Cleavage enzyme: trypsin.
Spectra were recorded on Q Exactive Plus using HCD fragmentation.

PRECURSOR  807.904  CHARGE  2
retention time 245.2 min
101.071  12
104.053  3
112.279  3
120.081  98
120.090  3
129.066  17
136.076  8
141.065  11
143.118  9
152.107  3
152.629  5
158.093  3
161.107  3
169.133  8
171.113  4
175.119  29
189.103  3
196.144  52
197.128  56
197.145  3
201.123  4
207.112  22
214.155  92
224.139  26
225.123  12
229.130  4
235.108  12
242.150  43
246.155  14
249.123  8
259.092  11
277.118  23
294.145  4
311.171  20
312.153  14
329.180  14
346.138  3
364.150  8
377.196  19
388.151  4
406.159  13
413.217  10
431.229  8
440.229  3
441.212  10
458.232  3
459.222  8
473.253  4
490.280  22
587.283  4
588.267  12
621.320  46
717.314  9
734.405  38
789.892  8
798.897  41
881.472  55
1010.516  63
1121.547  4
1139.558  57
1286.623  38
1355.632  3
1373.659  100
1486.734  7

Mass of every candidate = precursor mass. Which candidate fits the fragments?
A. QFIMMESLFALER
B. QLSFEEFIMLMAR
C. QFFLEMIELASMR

Option B.

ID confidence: 99%
Fragment ions: a1 = 101.071; imm M = 104.053; imm F = 120.081; y1-NH3 = 158.093; y1 = 175.119; LS internal = 201.123; SF-CO internal = 207.112; a2 = 214.155; b2-H2O = 224.139; b2-NH3 = 225.123; y2-NH3 = 229.130; SF internal = 235.108; b2 = 242.150; y2 = 246.155; FE-CO internal = 249.123; EE internal = 259.092; FE internal = 277.118; b3-H2O = 311.171; b3-NH3 = 312.153; b3 = 329.180; SFE-H2O internal = 346.138; SFE internal = 364.150; y3 = 377.196; FEE-H2O internal = 388.151; FEE internal = 406.159; b4-NH3 = 459.222; y4-NH3 = 473.253; y4 = 490.280; b5-H2O = 587.283; b5-NH3 = 588.267; y5 = 621.320; b6-NH3 = 717.314; y6 = 734.405; parent-H2O^2 = 798.897; y7 = 881.472; y8 = 1010.516; y9-H2O = 1121.547; y9 = 1139.558; y10 = 1286.623; y11 = 1373.659; y12 = 1486.734